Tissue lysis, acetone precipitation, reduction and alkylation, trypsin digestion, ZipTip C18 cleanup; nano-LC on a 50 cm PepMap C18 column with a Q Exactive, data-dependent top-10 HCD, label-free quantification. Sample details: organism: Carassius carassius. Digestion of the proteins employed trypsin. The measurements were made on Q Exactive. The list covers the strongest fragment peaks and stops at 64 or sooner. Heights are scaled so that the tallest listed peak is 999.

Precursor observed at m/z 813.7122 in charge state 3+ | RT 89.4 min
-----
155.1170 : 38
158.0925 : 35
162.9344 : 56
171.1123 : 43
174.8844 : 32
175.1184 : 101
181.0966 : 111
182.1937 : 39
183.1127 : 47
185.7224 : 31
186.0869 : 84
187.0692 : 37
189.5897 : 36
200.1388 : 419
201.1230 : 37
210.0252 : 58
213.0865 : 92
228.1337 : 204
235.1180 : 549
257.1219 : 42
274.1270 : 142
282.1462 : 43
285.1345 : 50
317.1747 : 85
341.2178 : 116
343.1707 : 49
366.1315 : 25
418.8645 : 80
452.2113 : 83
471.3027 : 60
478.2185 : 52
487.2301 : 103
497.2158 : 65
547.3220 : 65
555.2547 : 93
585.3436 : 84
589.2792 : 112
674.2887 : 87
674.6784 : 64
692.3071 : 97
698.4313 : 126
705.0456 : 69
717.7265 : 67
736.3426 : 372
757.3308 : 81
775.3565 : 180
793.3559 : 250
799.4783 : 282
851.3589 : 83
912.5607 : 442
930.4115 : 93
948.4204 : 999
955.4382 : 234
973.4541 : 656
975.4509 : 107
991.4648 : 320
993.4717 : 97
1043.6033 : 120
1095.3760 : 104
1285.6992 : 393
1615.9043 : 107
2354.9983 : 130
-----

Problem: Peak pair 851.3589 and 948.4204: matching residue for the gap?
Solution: Spacing 97.0615 -> proline (P), residue mass 97.0528.

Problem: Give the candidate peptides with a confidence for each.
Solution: HPGWVDTPTIANAMPDFHSSMK
Match confidence: confident, 99%

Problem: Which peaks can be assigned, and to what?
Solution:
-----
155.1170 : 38 unknown
158.0925 : 35 int(AN-28)
162.9344 : 56 unknown
171.1123 : 43 unknown
174.8844 : 32 unknown
175.1184 : 101 unknown
181.0966 : 111 unknown
182.1937 : 39 unknown
183.1127 : 47 unknown
185.7224 : 31 unknown
186.0869 : 84 int(AN)
187.0692 : 37 unknown
189.5897 : 36 unknown
200.1388 : 419 unknown
201.1230 : 37 unknown
210.0252 : 58 unknown
213.0865 : 92 int(PD)
228.1337 : 204 unknown
235.1180 : 549 b2
257.1219 : 42 int(ANA)
274.1270 : 142 b3-18
282.1462 : 43 unknown
285.1345 : 50 int(FH)
317.1747 : 85 unknown
341.2178 : 116 unknown
343.1707 : 49 unknown
366.1315 : 25 unknown
418.8645 : 80 unknown
452.2113 : 83 y4
471.3027 : 60 unknown
478.2185 : 52 b4
487.2301 : 103 b9-18^2+
497.2158 : 65 int(PDFH)
547.3220 : 65 unknown
555.2547 : 93 int(PGWVD)
585.3436 : 84 unknown
589.2792 : 112 y5
674.2887 : 87 unknown
674.6784 : 64 unknown
692.3071 : 97 b6
698.4313 : 126 unknown
705.0456 : 69 unknown
717.7265 : 67 unknown
736.3426 : 372 y6
757.3308 : 81 unknown
775.3565 : 180 y14^2+
793.3559 : 250 b7
799.4783 : 282 unknown
851.3589 : 83 y7
912.5607 : 442 unknown
930.4115 : 93 y8-18
948.4204 : 999 y8
955.4382 : 234 unknown
973.4541 : 656 b9-18
975.4509 : 107 unknown
991.4648 : 320 b9
993.4717 : 97 unknown
1043.6033 : 120 unknown
1095.3760 : 104 unknown
1285.6992 : 393 unknown
1615.9043 : 107 unknown
2354.9983 : 130 unknown
-----

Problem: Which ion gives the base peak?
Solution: At m/z 948.4204 the ion is y8, which denotes the last 8 residues (PDFHSSMK), charge 1+.

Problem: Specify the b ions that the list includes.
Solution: b2, b4, b6, b7 and b9.

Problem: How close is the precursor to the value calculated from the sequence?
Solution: m/z calculated: 813.7122. Resulting error: 0.0 ppm.